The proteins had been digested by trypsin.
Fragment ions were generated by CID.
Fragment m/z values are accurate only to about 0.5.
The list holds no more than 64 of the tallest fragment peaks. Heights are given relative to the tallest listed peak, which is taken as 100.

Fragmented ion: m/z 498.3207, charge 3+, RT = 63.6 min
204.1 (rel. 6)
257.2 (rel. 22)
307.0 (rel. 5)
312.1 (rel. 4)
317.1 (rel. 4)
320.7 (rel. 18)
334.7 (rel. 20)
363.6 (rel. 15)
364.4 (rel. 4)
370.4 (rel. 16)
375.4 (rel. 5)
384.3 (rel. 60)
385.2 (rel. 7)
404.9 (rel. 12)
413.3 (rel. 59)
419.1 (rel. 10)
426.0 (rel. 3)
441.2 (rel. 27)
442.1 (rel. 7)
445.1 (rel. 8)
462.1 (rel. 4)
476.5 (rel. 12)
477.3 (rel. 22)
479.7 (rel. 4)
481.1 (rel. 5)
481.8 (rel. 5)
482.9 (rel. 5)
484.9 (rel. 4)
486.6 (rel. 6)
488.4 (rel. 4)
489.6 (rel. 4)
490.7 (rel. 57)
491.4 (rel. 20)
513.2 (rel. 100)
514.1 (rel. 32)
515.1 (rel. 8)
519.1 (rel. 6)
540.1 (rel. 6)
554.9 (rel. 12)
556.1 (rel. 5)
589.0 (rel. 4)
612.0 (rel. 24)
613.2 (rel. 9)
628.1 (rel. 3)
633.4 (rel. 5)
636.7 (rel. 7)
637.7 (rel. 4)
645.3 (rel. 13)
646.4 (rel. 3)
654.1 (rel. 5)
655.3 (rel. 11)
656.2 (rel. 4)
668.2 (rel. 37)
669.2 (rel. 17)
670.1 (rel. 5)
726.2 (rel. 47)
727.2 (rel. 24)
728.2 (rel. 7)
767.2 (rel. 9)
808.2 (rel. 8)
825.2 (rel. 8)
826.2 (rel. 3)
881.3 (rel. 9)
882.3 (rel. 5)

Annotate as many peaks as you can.
317.1 y3 +LGK, 513.2 y5 +PV, 257.2 y5++, 726.2 y7 +NV, 363.6 y7++, 825.2 y8 +V, 413.3 y8++, 633.4 y12++, 668.2 b6, 334.7 b6++, 767.2 b7 +V, 384.3 b7++, 881.3 b8 +N, 441.2 b8++, 490.7 b9++ +V, 645.3 b12++ +PVL, 514.1 y5 isotope, 669.2 b6 isotope, 727.2 y7 isotope, 826.2 y8 isotope, 882.3 b8 isotope

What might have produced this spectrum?
VKVDLIVNVPVLGK
Chance of being right: 99%

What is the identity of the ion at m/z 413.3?
The peak at m/z 413.3 comes from y8++, that is, the last 8 residues (VNVPVLGK), charge 2+.

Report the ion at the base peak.
The ion observed at m/z 513.2 is y5. It represents the last 5 residues (PVLGK), charge 1+.

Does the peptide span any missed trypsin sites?
The chain stayed uncut after K2, which makes 1.